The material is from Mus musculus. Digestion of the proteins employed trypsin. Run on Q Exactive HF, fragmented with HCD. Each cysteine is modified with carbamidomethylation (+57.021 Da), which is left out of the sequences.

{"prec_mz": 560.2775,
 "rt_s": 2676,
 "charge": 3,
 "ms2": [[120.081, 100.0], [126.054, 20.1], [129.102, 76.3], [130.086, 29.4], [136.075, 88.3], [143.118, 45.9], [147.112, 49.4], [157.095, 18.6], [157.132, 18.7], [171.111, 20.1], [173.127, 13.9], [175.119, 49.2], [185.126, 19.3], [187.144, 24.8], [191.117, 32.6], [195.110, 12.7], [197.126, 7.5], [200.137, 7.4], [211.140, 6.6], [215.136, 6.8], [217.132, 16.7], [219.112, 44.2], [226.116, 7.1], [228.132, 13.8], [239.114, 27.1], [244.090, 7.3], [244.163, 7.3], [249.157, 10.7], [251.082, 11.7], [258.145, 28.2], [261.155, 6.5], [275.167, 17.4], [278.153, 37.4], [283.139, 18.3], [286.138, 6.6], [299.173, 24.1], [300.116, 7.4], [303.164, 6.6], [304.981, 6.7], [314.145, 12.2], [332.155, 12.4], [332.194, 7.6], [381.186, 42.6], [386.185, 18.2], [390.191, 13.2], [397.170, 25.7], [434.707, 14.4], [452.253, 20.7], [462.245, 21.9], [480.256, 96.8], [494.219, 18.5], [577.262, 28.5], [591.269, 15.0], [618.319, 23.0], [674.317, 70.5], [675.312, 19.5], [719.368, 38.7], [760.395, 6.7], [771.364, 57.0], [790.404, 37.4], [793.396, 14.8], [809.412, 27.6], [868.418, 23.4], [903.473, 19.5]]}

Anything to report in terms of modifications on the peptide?
No modifications to list.

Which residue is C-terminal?
Residue: lysine (K).

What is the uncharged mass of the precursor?
The calculation (m/z − 1.00728) × 3 returns 1677.811 Da.

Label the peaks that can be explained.
- 147.112: y1 +K
- 278.153: y2 +M
- 577.262: y5 +PSD
- 674.317: y6 +P
- 771.364: y7 +P
- 386.185: y7++
- 868.418: y8 +P
- 434.707: y8++
- 239.114: b2 +HT
- 381.186: b4 +AA
- 480.256: b5 +V
- 129.102: y1-H2O
- 130.086: y1-NH3
- 462.245: b5-H2O
- 793.396: b8-H2O
- 300.116: internal-PSD
- 397.170: internal-PPSD
- 494.219: internal-PPPSD
- 120.081: immonium F

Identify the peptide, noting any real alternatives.
HTAAVPFSPPPPSDMK, high

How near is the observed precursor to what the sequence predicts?
Against the calculated m/z of 560.2801, the error is -4.6 ppm.

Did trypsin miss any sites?
None.